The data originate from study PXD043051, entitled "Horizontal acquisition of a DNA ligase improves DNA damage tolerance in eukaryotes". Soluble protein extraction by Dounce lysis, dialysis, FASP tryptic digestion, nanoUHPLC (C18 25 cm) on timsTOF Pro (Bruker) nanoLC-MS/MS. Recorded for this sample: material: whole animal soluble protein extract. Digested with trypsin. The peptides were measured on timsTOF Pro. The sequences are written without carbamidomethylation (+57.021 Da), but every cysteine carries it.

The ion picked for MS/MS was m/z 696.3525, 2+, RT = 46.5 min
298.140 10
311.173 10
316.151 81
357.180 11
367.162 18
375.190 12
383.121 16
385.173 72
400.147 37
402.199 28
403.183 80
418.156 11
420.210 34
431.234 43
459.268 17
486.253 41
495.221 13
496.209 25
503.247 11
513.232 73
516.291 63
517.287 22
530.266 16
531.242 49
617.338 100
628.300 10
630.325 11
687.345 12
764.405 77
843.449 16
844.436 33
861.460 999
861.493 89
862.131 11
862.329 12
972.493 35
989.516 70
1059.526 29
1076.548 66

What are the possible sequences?
SDLSQPFTGNIGR
Confidence: very strong, 99%

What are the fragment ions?
298.140 [b3-H2O]; 316.151 [b3]; 375.190 [a4]; 385.173 [b4-H2O]; 403.183 [b4]; 431.234 [y8 2+]; 459.268 [y4]; 486.253 [y9-H2O 2+]; 503.247 [a5]; 513.232 [b5-H2O]; 516.291 [y5]; 530.266 [y10-NH3 2+]; 531.242 [b5]; 617.338 [y6]; 628.300 [b6]; 630.325 [internal PFTGNI]; 687.345 [prec-H2O 2+]; 764.405 [y7]; 843.449 [y8-H2O]; 844.436 [y8-NH3]; 861.460 [y8]; 972.493 [y9-NH3]; 989.516 [y9]; 1059.526 [y10-NH3]; 1076.548 [y10]

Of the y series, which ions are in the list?
y4, y5, y6, y7, y8, y9 and y10.